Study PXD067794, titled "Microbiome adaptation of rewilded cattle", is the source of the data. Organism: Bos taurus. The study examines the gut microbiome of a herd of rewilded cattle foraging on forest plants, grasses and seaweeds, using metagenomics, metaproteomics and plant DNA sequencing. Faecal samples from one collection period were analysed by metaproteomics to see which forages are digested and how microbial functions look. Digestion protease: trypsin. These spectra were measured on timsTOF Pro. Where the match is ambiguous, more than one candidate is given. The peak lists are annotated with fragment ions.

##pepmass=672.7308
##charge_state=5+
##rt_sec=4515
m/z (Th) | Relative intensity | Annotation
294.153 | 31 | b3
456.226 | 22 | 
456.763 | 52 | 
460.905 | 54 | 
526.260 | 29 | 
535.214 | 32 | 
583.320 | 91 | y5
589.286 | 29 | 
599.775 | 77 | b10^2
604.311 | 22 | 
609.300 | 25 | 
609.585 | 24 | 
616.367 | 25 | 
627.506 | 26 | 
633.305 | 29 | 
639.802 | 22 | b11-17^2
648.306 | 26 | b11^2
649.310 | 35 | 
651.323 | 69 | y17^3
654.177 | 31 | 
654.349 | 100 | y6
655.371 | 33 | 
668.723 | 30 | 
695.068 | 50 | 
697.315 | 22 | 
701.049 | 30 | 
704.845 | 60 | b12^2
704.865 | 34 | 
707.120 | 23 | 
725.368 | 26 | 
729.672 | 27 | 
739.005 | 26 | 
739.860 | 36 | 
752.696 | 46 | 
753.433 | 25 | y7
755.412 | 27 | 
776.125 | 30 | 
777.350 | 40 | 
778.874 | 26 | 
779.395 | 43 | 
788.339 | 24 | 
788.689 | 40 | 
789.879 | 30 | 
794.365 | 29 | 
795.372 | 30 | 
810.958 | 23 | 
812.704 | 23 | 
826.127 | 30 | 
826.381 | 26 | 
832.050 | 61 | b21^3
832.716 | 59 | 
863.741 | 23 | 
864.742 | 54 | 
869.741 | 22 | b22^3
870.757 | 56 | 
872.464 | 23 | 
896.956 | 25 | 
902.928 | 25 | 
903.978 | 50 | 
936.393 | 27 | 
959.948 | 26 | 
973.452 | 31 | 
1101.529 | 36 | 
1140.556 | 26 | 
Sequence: HGVEDFREIDPIFGTM(ox)KDFENLVAAIHDK [90%]
Formula: C150H227N39O47S | Theoretical neutral mass: 3358.6292 Da | Matched intensity: 26% | Protein match: Amino acid transporter heavy chain SLC3A1 (SLC3A1, Q3SZF7) | Protein positions: 175-203 | Species: Bos taurus